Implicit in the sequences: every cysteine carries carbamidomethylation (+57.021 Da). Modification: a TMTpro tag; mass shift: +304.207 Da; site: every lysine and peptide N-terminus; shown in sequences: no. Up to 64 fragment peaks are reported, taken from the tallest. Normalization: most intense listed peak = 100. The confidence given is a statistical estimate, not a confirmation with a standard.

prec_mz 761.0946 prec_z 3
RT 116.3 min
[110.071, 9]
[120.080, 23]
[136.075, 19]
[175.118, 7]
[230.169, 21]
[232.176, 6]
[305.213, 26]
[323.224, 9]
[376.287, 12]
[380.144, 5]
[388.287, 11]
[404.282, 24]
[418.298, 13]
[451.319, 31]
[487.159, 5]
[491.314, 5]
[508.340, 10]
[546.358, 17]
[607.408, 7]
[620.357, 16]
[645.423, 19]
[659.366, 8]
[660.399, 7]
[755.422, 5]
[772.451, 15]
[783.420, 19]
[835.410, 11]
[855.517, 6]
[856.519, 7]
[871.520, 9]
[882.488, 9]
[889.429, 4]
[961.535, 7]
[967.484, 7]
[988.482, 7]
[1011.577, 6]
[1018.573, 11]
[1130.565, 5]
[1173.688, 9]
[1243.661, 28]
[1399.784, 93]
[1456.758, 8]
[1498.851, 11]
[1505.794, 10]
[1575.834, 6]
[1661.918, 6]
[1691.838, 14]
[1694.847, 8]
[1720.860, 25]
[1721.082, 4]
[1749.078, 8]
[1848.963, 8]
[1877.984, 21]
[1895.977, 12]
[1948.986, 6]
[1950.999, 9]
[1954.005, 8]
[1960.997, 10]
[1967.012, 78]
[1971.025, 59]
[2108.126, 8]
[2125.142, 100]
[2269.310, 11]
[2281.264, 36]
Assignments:
- 1399.784: y9
- 2281.264: parent
- 451.319: y1
- 305.213: cleaved tag
- 404.282: b1
- 120.080: immonium F
- 1877.984: y13
- 136.075: immonium Y
- 783.420: b4
- 620.357: b3
- 376.287: a1
- 1498.851: y10
- 882.488: b5
- 1456.758: b10
- 961.535: b6-H2O
- 1661.918: y11
- 755.422: parent-NH3+++
- 1130.565: b7
- 491.314: b2
- 380.144: int(SEY)
Proposed sequence: VSEYVPEIVNFVQK, carrying a sodium ion in place of a proton (+21.982 Da) at an undetermined site [high]
Observed mass: 2280.262 Da

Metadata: This one is from Mus musculus. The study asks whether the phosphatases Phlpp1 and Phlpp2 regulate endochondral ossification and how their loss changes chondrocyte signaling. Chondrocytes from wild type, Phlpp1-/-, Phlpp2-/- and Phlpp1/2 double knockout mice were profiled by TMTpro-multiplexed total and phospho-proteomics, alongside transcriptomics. Experimental condition: material: chondrocytes; extract: total protein (unenriched); fraction: 11. Enzyme used for proteolysis: trypsin. Instrument for these spectra: Orbitrap Fusion Lumos.